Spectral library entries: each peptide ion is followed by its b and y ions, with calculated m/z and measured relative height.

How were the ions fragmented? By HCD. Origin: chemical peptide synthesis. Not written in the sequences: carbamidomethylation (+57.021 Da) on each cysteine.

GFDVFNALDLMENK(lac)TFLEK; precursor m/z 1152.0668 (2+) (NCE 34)
147.113: 13 [y1] / 205.097: 35 [b2] / 276.155: 11 [y2] / 320.124: 100 [b3]
389.239: 17 [y3] / 419.193: 12 [b4] / 536.308: 20 [y4] / 637.356: 22 [y5]
751.341: 6 [b7] / 837.472: 12 [y6] / 951.515: 9 [y7] / 1080.557: 10 [y8]
1211.598: 12 [y9] / 1324.682: 4 [y10] / 1439.709: 13 [y11] / 1552.793: 7 [y12]

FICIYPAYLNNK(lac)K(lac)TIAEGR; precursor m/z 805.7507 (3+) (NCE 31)
175.119: 19 [y1] / 232.140: 36 [y2] / 261.160: 13 [b2] / 361.183: 41 [y3]
432.220: 58 [y4] / 523.796: 5 [y8(2+)] / 545.304: 70 [y5] / 637.839: 12 [y10(2+)]
646.352: 100 [y6] / 775.912: 8 [y12(2+)] / 846.468: 92 [y7] / 859.957: 2 [y14(2+)]
1028.491: 6 [b8] / 1046.584: 49 [y8] / 1160.627: 4 [y9] / 1274.670: 51 [y10]
1718.907: 2 [y14]

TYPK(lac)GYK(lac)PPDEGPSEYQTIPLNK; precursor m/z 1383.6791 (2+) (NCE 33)
147.113: 5 [y1] / 261.156: 20 [y2] / 265.118: 7 [b2] / 374.240: 7 [y3]
471.293: 100 [y4] / 982.488: 7 [b7] / 1590.765: 8 [y14] / 1784.870: 31 [y16]

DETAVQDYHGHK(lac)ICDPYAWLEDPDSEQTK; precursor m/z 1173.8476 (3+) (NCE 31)
147.113: 6 [y1] / 245.077: 16 [b2] / 248.160: 15 [y2] / 346.124: 29 [b3]
376.219: 11 [y3] / 417.162: 44 [b4] / 516.230: 24 [b5] / 592.294: 25 [y5]
644.289: 5 [b6] / 674.307: 2 [y11(2+)] / 709.825: 2 [y12(2+)] / 727.321: 13 [b12(2+)]
759.316: 8 [b7] / 783.863: 13 [b13(2+)] / 804.373: 100 [y7] / 839.883: 16 [y14(2+)]
897.397: 7 [y15(2+)] / 919.400: 32 [y8] / 922.379: 49 [b8] / 1033.954: 1 [y17(2+)]
1048.443: 45 [y9] / 1059.438: 8 [b9] / 1161.527: 44 [y10] / 1180.008: 8 [b19(2+)]
1301.071: 2 [b21(2+)] / 1347.606: 32 [y11] / 1418.643: 12 [y12] / 1581.707: 2 [y13]
1678.760: 19 [y14] / 1687.215: 2 [b28(2+)] / 1726.749: 8 [b14] / 1793.786: 4 [y15]

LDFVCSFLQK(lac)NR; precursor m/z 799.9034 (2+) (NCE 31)
175.119: 22 [y1] / 229.118: 52 [b2] / 289.162: 27 [y2] / 376.187: 100 [b3]
439.248: 1 [y6(2+)] / 475.255: 10 [b4] / 489.278: 28 [y3] / 617.337: 62 [y4]
635.286: 1 [b5] / 655.826: 1 [b10(2+)] / 685.848: 1 [y10(2+)] / 712.848: 1 [b11(2+)]
730.421: 45 [y5] / 877.489: 33 [y6] / 964.521: 65 [y7] / 1223.620: 1 [y9]

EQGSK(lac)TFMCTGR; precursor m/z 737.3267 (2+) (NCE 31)
175.119: 100 [y1] / 232.140: 91 [y2] / 258.108: 71 [b2] / 315.130: 21 [b3]
333.188: 70 [y3] / 436.691: 3 [y7(2+)] / 491.221: 1 [b8(2+)] / 621.760: 2 [b10(2+)]
624.259: 25 [y5] / 650.271: 3 [b11(2+)] / 1159.523: 13 [y9] / 1216.545: 30 [y10]

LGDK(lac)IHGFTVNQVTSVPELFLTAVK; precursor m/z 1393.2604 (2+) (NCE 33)
147.113: 11 [y1] / 246.181: 15 [y2] / 317.218: 14 [y3] / 418.266: 38 [y4]
486.256: 36 [b4] / 531.350: 27 [y5] / 599.340: 15 [b5] / 678.419: 22 [y6]
691.857: 29 [b12(2+)] / 736.399: 48 [b6] / 741.391: 17 [b13(2+)] / 791.503: 17 [y7]
793.420: 21 [b7] / 940.489: 32 [b8] / 1017.598: 100 [y9] / 1041.536: 16 [b9]
1094.094: 11 [y20(2+)] / 1116.666: 5 [y10] / 1140.605: 22 [b10] / 1203.698: 10 [y11]
1254.648: 18 [b11] / 1304.746: 15 [y12] / 1382.706: 22 [b12] / 1403.814: 7 [y13]
1481.775: 28 [b13] / 1531.873: 5 [y14] / 1582.822: 9 [b14] / 1645.916: 7 [y15]
1669.854: 9 [b15] / 1744.984: 4 [y16] / 1768.923: 27 [b16] / 1846.032: 4 [y17]

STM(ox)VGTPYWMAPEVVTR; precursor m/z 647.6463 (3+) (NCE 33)
175.119: 20 [y1] / 189.087: 3 [b2] / 276.167: 3 [y2] / 336.122: 7 [b3]
350.703: 26 [y6(2+)] / 375.235: 6 [y3] / 386.222: 3 [y7(2+)] / 435.191: 4 [b4]
474.303: 19 [y4] / 492.212: 3 [b5] / 593.260: 7 [b6] / 603.346: 11 [y5]
690.313: 3 [b7] / 700.399: 100 [y6] / 771.436: 43 [y7] / 853.376: 12 [b8]
902.476: 32 [y8] / 1039.455: 6 [b9] / 1088.556: 11 [y9] / 1251.619: 2 [y10]

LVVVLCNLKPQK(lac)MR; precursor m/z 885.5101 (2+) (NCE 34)
175.119: 52 [y1] / 213.160: 84 [b2] / 306.159: 4 [y2] / 312.228: 62 [b3]
411.297: 18 [b4] / 506.276: 7 [y3] / 524.381: 5 [b5] / 543.808: 3 [y8(2+)]
634.334: 3 [y4] / 731.387: 100 [y5] / 859.482: 32 [y6] / 972.566: 17 [y7]
1086.609: 26 [y8]

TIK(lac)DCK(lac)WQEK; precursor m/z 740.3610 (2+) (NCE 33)
147.113: 71 [y1] / 215.139: 49 [b2] / 276.155: 42 [y2] / 404.214: 53 [y3]
415.255: 25 [b3] / 590.293: 100 [y4] / 602.787: 8 [b8(2+)] / 690.313: 28 [b5]
790.409: 41 [y5]

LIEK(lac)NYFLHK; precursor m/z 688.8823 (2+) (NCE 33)
147.113: 18 [y1] / 227.175: 43 [b2] / 284.172: 60 [y2] / 356.218: 7 [b3]
397.256: 27 [y3] / 511.277: 10 [y7(2+)] / 544.324: 26 [y4] / 556.334: 3 [b4]
575.798: 14 [y8(2+)] / 632.340: 11 [y9(2+)] / 670.377: 2 [b5] / 707.388: 20 [y5]
821.430: 49 [y6] / 833.440: 2 [b6] / 980.509: 2 [b7] / 1021.547: 44 [y7]
1150.589: 100 [y8] / 1263.673: 9 [y9]

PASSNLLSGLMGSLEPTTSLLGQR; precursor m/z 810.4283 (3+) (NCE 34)
169.097: 4 [b2] / 175.119: 14 [y1] / 256.129: 3 [b3] / 360.199: 13 [y3]
457.204: 3 [b5] / 473.283: 9 [y4] / 486.777: 10 [y9(2+)] / 570.288: 12 [b6]
673.399: 7 [y6] / 683.372: 6 [b7] / 770.404: 12 [b8] / 774.447: 16 [y7]
827.426: 16 [b9] / 875.495: 11 [y8] / 940.510: 22 [b10] / 972.547: 100 [y9]
1071.550: 2 [b11] / 1101.590: 22 [y10] / 1214.674: 4 [y11] / 1215.604: 3 [b13]
1301.706: 4 [y12] / 1358.727: 7 [y13]

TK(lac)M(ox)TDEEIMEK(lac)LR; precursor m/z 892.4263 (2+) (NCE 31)
175.119: 35 [y1] / 288.203: 11 [y2] / 302.171: 100 [b2] / 449.206: 19 [b3]
462.187: 1 [b7(2+)] / 488.319: 19 [y3] / 550.254: 5 [b4] / 617.362: 20 [y4]
665.281: 5 [b5] / 668.327: 4 [y10(2+)] / 748.402: 46 [y5] / 794.324: 2 [b6]
805.370: 5 [b12(2+)] / 861.486: 18 [y6] / 923.366: 5 [b7] / 990.529: 21 [y7]
1119.571: 24 [y8] / 1167.491: 1 [b9] / 1234.598: 23 [y9] / 1335.646: 34 [y10]
1482.682: 17 [y11] / 1682.798: 1 [y12]

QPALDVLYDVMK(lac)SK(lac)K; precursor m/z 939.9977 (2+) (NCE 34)
147.113: 24 [y1] / 226.119: 14 [b2] / 297.156: 11 [b3] / 347.229: 36 [y2]
434.261: 57 [y3] / 628.334: 5 [y9(2+)] / 634.377: 48 [y4] / 765.417: 34 [y5]
864.486: 38 [y6] / 979.513: 55 [y7] / 1142.576: 100 [y8] / 1255.660: 70 [y9]
1354.729: 24 [y10] / 1469.756: 36 [y11] / 1582.840: 9 [y12] / 1653.877: 18 [y13]